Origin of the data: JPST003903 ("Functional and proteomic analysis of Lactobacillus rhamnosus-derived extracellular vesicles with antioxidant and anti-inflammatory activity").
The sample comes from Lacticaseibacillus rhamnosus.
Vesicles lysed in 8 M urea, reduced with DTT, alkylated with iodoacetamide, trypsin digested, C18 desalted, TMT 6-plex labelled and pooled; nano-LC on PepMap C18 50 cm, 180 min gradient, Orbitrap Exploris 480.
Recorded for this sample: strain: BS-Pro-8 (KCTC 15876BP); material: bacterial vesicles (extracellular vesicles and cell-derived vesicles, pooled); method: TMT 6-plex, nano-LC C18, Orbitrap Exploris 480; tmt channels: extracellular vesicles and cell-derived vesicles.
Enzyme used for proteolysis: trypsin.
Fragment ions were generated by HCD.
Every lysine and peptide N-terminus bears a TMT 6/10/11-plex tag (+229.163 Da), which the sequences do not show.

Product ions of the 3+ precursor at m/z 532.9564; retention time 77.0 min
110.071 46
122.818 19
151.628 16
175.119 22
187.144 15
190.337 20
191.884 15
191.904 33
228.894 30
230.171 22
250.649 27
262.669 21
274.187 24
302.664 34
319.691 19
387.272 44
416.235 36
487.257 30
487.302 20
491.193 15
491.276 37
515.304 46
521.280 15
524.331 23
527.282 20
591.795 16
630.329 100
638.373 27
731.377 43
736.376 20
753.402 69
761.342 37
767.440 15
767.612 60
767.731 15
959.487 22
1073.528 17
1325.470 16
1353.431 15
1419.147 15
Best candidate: DAVDTLDNHLVR
Match confidence: 99%
Molecular formula: C65[13C]4H114N19[15N]O23; Mass error: +0.2 ppm; Matched intensity: 55%; Source protein: ATP-dependent helicase/deoxyribonuclease subunit B (rexB, A0AAP8LWT2); Organism: Lacticaseibacillus rhamnosus; Residues whose order the peaks leave open: D1-A2
Fragment matches:
110.071 46 H immonium
122.818 19 unknown
151.628 16 unknown
175.119 22 y1
187.144 15 unknown
190.337 20 unknown
191.884 15 unknown
191.904 33 unknown
228.894 30 unknown
230.171 22 cleaved tag
250.649 27 unknown
262.669 21 y4++
274.187 24 y2
302.664 34 unknown
319.691 19 y5++
387.272 44 y3
416.235 36 b2
487.257 30 unknown
487.302 20 unknown
491.193 15 unknown
491.276 37 unknown
515.304 46 b3
521.280 15 unknown
524.331 23 y4
527.282 20 p-NH3+++
591.795 16 unknown
630.329 100 b4
638.373 27 y5
731.377 43 b5
736.376 20 y6-NH3
753.402 69 y6
761.342 37 unknown
767.440 15 unknown
767.612 60 unknown
767.731 15 unknown
959.487 22 b7
1073.528 17 b8
1325.470 16 unknown
1353.431 15 unknown
1419.147 15 unknown